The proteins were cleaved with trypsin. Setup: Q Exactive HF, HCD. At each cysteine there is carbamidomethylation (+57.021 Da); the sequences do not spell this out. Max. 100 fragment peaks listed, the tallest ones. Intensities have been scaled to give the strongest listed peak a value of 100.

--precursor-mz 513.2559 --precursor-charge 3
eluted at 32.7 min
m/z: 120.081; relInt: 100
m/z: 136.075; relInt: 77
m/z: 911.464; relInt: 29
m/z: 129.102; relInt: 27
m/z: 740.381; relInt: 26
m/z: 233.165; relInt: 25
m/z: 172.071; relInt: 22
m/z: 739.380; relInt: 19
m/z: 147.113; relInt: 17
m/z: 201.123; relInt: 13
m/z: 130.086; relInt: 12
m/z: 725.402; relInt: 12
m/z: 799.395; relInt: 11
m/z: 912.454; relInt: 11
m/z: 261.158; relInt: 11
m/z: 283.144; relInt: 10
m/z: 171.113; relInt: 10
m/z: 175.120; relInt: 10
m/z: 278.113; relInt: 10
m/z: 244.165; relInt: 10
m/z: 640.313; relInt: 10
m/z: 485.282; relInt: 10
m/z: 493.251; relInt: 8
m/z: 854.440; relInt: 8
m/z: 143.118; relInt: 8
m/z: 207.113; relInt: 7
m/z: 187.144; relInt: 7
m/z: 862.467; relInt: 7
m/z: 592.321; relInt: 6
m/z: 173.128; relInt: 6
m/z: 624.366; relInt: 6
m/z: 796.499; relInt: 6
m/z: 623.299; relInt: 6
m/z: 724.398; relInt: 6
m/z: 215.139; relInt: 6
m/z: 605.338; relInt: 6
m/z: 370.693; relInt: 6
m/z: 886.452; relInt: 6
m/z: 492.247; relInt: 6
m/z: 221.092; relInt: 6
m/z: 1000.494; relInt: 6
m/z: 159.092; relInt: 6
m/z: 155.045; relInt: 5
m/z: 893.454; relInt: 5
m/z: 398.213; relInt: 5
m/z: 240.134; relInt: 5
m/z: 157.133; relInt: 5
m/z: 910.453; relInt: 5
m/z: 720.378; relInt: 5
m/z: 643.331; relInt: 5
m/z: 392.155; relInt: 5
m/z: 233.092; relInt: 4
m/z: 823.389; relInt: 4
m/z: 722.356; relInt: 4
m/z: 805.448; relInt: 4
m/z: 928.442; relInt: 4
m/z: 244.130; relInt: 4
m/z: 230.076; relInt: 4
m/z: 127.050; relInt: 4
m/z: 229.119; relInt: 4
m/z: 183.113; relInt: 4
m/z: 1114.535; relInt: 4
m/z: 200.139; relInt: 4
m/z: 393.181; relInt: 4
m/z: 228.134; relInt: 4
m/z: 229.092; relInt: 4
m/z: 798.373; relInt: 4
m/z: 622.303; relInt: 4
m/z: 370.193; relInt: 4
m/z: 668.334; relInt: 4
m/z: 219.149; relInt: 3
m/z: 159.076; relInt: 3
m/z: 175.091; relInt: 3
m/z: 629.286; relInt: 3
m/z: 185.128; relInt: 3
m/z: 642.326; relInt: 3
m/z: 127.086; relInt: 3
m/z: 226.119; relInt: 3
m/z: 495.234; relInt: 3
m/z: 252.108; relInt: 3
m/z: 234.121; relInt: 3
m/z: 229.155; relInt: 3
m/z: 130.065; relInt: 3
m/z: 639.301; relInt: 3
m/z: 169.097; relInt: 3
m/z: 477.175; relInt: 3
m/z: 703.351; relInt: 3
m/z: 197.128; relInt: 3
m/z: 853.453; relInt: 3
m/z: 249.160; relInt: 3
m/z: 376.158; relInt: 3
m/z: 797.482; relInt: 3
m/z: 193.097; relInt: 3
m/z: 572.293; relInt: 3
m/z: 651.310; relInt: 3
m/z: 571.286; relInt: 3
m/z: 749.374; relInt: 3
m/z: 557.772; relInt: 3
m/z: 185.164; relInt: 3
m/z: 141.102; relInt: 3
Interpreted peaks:
120.081,imm F
136.075,imm Y
129.102,y1-H2O+
233.165,a2+
739.380,y6+
147.113,y1+
130.086,y1-NH3+
261.158,b2+
640.313,y5+
886.452,y7+
1000.494,y8+
398.213,y3+
392.155,int(YNN)
722.356,y6-NH3+
244.130,y2-NH3+
1114.535,y9+
370.193,y6++
495.234,y4-NH3+
639.301,b10++
376.158,int(NNF)
557.772,y9++
Potential peptides:
- LFYNNFVQNHNK (prob. 99%)
Calculated mass: 1536.7474 Da
Explained intensity: 42%
Measured neutral mass: 1536.746 Da
Order taken from the database: L1-F2, Q8-N9